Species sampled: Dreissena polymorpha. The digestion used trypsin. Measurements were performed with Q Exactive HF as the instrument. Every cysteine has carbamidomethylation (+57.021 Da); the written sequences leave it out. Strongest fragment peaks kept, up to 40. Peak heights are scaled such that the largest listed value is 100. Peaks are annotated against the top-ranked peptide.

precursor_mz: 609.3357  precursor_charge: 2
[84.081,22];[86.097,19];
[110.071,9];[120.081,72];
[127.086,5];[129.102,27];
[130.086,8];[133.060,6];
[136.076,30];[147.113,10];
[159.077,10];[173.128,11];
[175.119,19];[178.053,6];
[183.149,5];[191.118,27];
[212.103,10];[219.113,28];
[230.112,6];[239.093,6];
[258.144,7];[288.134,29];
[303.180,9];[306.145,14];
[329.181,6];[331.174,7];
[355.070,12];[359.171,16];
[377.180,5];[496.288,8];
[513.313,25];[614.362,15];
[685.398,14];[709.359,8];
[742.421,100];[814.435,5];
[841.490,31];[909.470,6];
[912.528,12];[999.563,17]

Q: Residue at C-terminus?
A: It is arginine (R).

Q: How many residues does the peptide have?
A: The peptide has 13 residues.

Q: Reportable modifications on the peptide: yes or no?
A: No, there is none to report.

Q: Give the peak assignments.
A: 86.097: imm(L/I), 120.081: imm(F), 159.077: int AS, 175.119: y1, 191.118: a2, 212.103: int ASA-H2O, 219.113: b2, 230.112: int ASA, 258.144: int SAV, 288.134: b3-H2O, 303.180: y3, 306.145: b3, 329.181: int ASAV, 359.171: b4-H2O, 377.180: b4, 496.288: y5-NH3, 513.313: y5, 614.362: y6, 685.398: y7, 742.421: y8, 841.490: y9, 912.528: y10, 999.563: y11

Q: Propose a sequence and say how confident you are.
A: FASAVGATPIAGR [0.99]

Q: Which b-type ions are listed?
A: b2, b3 and b4.

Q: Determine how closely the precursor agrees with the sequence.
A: The calculated m/z equals 609.3355; accordingly, the error equals +0.3 ppm.

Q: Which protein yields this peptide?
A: Small ribosomal subunit protein uS2 (DPMN_026449, A0A9D4REK5), residues 90 to 102.